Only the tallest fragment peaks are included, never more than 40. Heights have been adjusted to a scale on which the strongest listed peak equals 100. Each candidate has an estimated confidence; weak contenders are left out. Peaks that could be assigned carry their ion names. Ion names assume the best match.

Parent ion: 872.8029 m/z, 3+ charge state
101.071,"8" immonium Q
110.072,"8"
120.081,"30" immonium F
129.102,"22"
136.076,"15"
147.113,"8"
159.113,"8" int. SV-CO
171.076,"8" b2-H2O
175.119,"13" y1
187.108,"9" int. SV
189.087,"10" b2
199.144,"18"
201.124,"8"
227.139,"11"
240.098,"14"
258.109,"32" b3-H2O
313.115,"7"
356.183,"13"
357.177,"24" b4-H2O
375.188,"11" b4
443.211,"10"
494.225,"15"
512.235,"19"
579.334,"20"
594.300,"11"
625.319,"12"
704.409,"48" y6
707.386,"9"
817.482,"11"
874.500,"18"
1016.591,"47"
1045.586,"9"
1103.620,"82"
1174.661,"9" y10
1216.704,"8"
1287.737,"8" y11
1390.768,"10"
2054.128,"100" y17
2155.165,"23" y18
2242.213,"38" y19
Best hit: STSVSTPEQQVK[+57.0215]LEDILPLAFTR
Conf.: doubtful, 25%
Runners-up: STSVSTPE[+57.0215]QQVKLEDILPLAFTR, doubtful, 10%; other, leaning, 65%
Neutral mass: 2615.387 Da

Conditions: The biological material was derived from Gallus gallus. Sample conditions: material: mitotic chromosome scaffold; silac mix: SMC2 on versus SMC2 off. Protease for the digest: trypsin. Instrument = LTQ Orbitrap Velos.